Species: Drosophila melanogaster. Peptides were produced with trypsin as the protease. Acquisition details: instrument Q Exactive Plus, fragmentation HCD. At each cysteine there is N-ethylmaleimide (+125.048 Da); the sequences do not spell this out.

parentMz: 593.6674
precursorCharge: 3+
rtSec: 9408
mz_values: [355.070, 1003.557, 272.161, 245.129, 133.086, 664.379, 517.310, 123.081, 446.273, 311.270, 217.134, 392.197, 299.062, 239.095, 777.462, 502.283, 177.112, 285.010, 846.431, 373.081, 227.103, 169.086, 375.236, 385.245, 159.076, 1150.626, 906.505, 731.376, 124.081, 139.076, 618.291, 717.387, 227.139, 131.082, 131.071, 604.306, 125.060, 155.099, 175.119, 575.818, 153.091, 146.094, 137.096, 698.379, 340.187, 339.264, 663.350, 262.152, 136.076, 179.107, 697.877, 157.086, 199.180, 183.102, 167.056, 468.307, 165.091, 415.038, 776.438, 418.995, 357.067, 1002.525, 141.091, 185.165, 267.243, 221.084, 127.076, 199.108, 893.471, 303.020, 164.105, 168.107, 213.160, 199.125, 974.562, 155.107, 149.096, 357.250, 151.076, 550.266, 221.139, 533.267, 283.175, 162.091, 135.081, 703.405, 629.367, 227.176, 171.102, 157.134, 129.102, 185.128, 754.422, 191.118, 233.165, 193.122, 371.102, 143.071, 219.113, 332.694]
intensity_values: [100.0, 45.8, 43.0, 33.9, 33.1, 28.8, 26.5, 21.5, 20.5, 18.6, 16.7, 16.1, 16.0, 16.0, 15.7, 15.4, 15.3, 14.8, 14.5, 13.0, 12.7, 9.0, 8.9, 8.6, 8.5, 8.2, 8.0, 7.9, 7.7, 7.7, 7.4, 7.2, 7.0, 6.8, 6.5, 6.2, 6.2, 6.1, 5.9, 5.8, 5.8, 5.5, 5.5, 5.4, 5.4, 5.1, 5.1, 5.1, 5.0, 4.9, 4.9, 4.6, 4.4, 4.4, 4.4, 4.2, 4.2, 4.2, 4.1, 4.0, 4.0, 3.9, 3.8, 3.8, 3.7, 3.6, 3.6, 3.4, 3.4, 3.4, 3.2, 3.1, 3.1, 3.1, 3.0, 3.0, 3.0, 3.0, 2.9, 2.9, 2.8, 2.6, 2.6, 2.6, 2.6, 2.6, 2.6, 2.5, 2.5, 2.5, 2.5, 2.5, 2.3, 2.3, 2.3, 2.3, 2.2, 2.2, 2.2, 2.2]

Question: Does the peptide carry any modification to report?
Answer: Nope.

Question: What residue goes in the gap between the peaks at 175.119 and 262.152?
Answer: Gap 87.033: serine (S), residue mass 87.032.

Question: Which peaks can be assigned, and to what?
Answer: 175.119 (y1), 262.152 (y2), 375.236 (y3), 446.273 (y4), 517.310 (y5), 664.379 (y6), 332.694 (y6 2+), 777.462 (y7), 906.505 (y8), 1003.557 (y9), 502.283 (y9 2+), 1150.626 (y10), 575.818 (y10 2+), 697.877 (y12 2+), 754.422 (y13 2+), 159.076 (b2), 272.161 (b3), 385.245 (b4), 629.367 (b6), 776.438 (b7), 1002.525 (b9), 131.082 (a2), 357.250 (a4), 340.187 (internal PEL), 392.197 (internal PFF), 618.291 (internal PFFPE), 731.376 (internal PFFPEL), 698.379 (y12 2+ iso1)

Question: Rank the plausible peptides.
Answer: SAIIPFFPELFAALSR
Posterior probability: 99%

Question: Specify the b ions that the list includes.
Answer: b2, b3, b4, b6, b7 and b9.

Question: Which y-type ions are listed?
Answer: y1, y2, y3, y4, y5, y6, y7, y8, y9, y10, y12 and y13.